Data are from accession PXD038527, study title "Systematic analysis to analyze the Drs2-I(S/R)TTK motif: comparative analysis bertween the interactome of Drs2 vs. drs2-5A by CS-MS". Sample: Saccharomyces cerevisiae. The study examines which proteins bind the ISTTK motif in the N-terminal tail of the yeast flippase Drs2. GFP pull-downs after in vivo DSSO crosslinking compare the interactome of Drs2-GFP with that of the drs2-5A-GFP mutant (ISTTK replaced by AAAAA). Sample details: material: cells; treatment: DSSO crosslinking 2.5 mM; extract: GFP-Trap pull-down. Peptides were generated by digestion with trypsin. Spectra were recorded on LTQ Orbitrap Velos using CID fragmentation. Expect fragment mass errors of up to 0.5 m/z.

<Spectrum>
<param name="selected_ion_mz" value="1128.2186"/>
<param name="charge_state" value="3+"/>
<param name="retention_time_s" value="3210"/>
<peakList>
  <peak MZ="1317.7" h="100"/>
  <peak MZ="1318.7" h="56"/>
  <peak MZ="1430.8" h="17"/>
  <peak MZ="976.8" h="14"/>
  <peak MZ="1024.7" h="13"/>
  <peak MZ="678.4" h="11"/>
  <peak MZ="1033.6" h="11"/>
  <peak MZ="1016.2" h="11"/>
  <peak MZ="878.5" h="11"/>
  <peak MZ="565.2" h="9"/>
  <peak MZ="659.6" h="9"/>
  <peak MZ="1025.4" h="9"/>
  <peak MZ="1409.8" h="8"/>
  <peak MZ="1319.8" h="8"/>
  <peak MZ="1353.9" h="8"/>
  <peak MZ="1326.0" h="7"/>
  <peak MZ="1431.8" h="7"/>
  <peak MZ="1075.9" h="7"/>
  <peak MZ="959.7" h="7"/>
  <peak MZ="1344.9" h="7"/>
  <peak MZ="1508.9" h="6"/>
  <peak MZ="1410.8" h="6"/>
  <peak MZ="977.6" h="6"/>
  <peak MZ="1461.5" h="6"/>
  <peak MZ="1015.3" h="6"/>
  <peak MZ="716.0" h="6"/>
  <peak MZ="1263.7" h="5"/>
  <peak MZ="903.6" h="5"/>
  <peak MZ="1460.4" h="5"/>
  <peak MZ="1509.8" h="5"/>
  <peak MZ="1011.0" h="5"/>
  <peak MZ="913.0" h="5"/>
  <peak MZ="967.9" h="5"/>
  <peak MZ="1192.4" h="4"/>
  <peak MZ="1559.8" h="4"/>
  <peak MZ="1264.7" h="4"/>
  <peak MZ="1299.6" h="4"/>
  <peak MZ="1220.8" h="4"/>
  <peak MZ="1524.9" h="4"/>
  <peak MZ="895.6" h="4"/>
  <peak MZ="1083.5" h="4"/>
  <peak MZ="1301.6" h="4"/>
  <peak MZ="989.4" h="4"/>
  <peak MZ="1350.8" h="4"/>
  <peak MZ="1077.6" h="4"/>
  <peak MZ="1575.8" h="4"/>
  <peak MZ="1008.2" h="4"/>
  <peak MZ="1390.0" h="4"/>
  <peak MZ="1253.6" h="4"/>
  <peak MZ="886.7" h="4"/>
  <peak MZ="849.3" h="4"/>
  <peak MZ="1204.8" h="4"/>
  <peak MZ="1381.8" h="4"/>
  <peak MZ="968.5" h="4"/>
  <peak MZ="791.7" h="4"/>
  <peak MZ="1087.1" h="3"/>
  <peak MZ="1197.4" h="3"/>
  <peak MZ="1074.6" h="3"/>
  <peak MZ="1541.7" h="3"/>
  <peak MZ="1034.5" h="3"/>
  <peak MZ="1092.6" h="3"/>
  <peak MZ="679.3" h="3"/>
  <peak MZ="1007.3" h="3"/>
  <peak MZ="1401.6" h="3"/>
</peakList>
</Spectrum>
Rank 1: IYNTLKDQTDASSASNNELPNDLSIITETSK
Confidence in the match: 0.99
Alternative assignments: none found
Formula: C142H232N38O57 | Calculated mass: 3381.6424 Da | Share of listed intensity explained: 61% | Bond coverage: 13 of 30 | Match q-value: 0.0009 | Protein's organism: Saccharomyces cerevisiae | Neutral mass: 3381.634 Da | Order not shown by the fragments: I1-T9, D10-A11, S13-A14, S15-N17, N21-L23, S24-I25, T29-K31
Fragment matches:
565.2,y5
678.4,y6
878.5,y8
1220.8,y11
1317.7,y12
659.6,y12^2
1430.8,y13
1559.8,y14
1077.6,b9
1263.7,b11
1350.8,b12
1508.9,b14
976.8,b18^2
1033.6,b19^2
1409.8,b26^2
1460.4,b27^2
1524.9,b28^2
1024.7,b19-H2O^2
679.3,y6 iso1
1264.7,b11 iso1
1318.7,y12 iso1
1431.8,y13 iso1
1509.8,b14 iso1